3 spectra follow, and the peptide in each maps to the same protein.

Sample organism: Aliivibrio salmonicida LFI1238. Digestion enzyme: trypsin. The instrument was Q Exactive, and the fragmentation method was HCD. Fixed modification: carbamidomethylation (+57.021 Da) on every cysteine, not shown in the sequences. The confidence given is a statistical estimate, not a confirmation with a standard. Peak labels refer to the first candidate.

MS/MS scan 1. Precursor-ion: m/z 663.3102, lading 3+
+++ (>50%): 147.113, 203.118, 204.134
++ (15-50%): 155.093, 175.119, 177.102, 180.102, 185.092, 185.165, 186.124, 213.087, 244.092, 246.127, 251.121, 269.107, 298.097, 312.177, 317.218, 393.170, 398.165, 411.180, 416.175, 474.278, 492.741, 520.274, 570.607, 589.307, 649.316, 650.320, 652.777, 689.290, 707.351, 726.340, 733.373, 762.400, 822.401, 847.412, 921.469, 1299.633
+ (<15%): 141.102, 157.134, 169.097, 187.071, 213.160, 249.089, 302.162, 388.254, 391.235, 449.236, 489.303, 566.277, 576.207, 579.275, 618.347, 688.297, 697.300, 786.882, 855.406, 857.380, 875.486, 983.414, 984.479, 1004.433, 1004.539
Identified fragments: 147.113 -> y1; 204.134 -> y2; 317.218 -> y3; 388.254 -> y4; 489.303 -> y5; 618.347 -> y6; 733.373 -> y7; 847.412 -> y8; 984.479 -> y9; 492.741 -> y9++; 566.277 -> y10++; 1299.633 -> y12; 650.320 -> y12++; 786.882 -> y14++; 855.406 -> y15++; 570.607 -> y15+++; 416.175 -> b3; 576.207 -> b4; 689.290 -> b5; 857.380 -> b7; 186.124 -> y2-H2O; 398.165 -> b3-H2O; 251.121 -> a2; 411.180 -> int HCL
Rank 1: FMHCLPAFHNDETALGK [high]
Probably mixed in: IM[+15.9949]GDYCDIEIIEAHHR [z=3] - 175.119 -> y1; 312.177 -> y2; 449.236 -> y3; 520.274 -> y4; 649.316 -> y5; 762.400 -> y6; 875.486 -> y7

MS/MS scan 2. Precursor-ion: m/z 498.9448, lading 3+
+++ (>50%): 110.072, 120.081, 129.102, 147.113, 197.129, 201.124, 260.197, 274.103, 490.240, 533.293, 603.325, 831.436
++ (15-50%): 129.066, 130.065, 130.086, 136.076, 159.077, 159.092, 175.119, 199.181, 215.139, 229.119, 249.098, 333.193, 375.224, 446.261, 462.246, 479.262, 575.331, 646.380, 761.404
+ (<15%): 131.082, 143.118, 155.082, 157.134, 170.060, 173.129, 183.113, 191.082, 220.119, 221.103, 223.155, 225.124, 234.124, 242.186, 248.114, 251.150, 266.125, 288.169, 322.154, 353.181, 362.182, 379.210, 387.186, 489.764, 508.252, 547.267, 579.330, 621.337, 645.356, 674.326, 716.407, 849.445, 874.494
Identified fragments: 147.113 -> y1; 260.197 -> y2; 375.224 -> y3; 446.261 -> y4; 533.293 -> y5; 646.380 -> y6; 761.404 -> y7; 874.494 -> y8; 508.252 -> b4; 621.337 -> b5; 849.445 -> b7; 129.102 -> y1-H2O; 130.086 -> y1-NH3; 242.186 -> y2-H2O; 225.124 -> b2-H2O; 353.181 -> b3-H2O; 490.240 -> b4-H2O; 603.325 -> b5-H2O; 716.407 -> b6-H2O; 831.436 -> b7-H2O; 215.139 -> a2; 131.082 -> int SA-CO; 159.077 -> int SA; 173.129 -> int LS-CO; 183.113 -> int LS-H2O; 201.124 -> int LS; 223.155 -> int HL-CO; 229.119 -> int LD; 251.150 -> int HL; 266.125 -> int QH; 274.103 -> int SAD; 379.210 -> int IQH; 387.186 -> int DLSA; 479.262 -> int HLLD; 110.072 -> imm H
Rank 1: EIQHLLDLSADLK [high]

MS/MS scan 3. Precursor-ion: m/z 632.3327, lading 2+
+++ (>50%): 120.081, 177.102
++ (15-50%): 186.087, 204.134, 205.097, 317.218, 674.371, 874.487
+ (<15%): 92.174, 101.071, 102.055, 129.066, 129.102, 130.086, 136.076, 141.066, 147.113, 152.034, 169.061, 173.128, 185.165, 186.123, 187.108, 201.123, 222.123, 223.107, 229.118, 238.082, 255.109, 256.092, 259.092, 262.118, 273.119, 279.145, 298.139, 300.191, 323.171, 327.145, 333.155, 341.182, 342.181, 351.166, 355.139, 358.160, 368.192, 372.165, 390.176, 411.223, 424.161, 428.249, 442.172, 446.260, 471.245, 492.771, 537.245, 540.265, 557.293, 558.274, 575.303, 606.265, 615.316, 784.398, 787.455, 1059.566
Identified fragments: 147.113 -> y1; 204.134 -> y2; 317.218 -> y3; 446.260 -> y4; 575.303 -> y5; 674.371 -> y6; 787.455 -> y7; 874.487 -> y8; 1059.566 -> y10; 205.097 -> b2; 262.118 -> b3; 390.176 -> b4; 129.102 -> y1-H2O; 130.086 -> y1-NH3; 186.123 -> y2-H2O; 187.108 -> y2-NH3; 300.191 -> y3-NH3; 428.249 -> y4-H2O; 557.293 -> y5-H2O; 558.274 -> y5-NH3; 492.771 -> y9-H2O++; 372.165 -> b4-H2O; 177.102 -> a2; 173.128 -> int SI-CO; 186.087 -> int GQ; 201.123 -> int SI; 229.118 -> int VE; 255.109 -> int GQS-H2O; 259.092 -> int EE; 273.119 -> int GQS; 333.155 -> int FGQ; 358.160 -> int VEE; 471.245 -> int IVEE; 101.071 -> imm Q; 102.055 -> imm E; 120.081 -> imm F
Rank 1: GFGQSIVEELGK [high]

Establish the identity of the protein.
Ornithine carbamoyltransferase (argI, B6EMS6).

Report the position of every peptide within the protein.
EIQHLLDLSADLK (20-32), GFGQSIVEELGK (109-120), FMHCLPAFHNDETALGK (272-288).

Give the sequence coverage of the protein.
The protein has 334 residues and they cover 42 of them (13%).